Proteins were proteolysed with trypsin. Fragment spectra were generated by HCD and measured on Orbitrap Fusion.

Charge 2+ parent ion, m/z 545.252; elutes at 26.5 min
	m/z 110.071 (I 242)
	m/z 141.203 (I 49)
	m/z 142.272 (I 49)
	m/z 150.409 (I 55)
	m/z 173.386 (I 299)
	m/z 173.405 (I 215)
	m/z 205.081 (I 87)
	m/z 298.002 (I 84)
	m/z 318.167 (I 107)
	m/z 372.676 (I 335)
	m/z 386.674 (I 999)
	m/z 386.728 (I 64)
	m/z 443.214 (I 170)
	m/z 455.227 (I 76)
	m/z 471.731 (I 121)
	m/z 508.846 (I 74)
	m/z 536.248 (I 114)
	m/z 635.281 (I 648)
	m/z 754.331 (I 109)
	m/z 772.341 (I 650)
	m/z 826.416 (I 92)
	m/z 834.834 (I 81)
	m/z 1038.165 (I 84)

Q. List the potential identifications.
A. RTDFDHIGE - 99%

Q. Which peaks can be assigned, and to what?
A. 205.08 y(2); 318.17 y(3); 455.23 y(4); 635.28 b(5); 772.34 b(6); 386.67 b(6)^2+; 443.21 b(7)^2+; 471.73 b(8)^2+; 754.33 b(6)-18; 536.25 precursor-18^2+; 110.07 immonium H

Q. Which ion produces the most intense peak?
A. You are looking at b(6)^2+ at m/z 386.674, which corresponds to the first 6 residues (RTDFDH), charge 2+.

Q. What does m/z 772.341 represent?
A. At m/z 772.341: b(6), corresponding to the first 6 residues (RTDFDH), charge 1+.